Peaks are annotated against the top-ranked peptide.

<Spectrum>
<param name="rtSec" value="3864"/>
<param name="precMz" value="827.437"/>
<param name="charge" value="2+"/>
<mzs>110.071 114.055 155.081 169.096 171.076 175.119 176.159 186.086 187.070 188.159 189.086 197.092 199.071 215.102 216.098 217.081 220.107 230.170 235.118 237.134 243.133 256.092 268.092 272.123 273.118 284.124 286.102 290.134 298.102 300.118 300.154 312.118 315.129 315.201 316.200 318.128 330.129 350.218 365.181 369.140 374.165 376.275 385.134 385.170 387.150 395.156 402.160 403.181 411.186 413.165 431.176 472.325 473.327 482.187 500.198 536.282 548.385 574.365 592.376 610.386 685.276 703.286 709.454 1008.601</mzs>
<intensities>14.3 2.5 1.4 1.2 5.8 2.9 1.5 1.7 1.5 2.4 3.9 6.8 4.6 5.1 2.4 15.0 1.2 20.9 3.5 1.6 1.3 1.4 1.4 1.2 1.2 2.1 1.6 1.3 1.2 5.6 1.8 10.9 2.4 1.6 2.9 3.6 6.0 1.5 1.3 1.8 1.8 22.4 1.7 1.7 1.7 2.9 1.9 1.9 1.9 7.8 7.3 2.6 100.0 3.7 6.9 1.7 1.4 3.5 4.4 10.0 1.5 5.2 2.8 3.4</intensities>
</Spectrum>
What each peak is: y1 +K[+229.1629] 376.275 | y2 +P 473.327 | y3 +H 610.386 | y4 +V 709.454 | y7 +GEL 1008.601 | b1 +[+42.0106]-A 114.055 | b2 +T 215.102 | b3 +D 330.129 | b4 +T 431.176 | b7 +SQG 703.286 | y3-H2O 592.376 | b2-H2O 197.092 | b3-H2O 312.118 | b4-H2O 413.165 | b5-H2O 500.198 | b7-H2O 685.276 | a4 403.181 | int TS-H2O 171.076 | int QG 186.086 | int GE 187.070 | int TS 189.086 | int TD-H2O 199.071 | int SQ 216.098 | int TD 217.081 | int HP 235.118 | int VH 237.134 | int EL 243.133 | int SQG 273.118 | int TDT-H2O 300.118 | int GEL 300.154 | int QGE 315.129 | int TDT 318.128 | int LVH 350.218 | int TSQG 374.165 | int SQGE 402.160 | immonium H 110.071 | cleaved tag 230.170
Putative IDs: {"[+42.0106]-ATDTSQGELVHPK[+229.1629]": "almost certain, 99%"}
Modified residues: acetylation on the N-terminus and a TMT 6/10/11-plex tag on K13; Monoisotopic mass: 1652.8573 Da; Backbone bonds with an ion: 10 of 12; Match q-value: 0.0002; Source protein: Heterochromatin protein 1-binding protein 3 (HP1BP3, Q5SSJ5); Neutral mass: 1652.859 Da; Order not shown by the fragments: S5-Q6, E8-L9

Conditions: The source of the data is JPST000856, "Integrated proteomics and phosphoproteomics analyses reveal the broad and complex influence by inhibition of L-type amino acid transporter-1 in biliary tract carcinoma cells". Derived from Homo sapiens. Recorded for this sample: strain: KKU-213; material: biliary tract cancer cells; extract: whole proteome. The protein sample was treated with trypsin for digestion. Recorded on Q Exactive.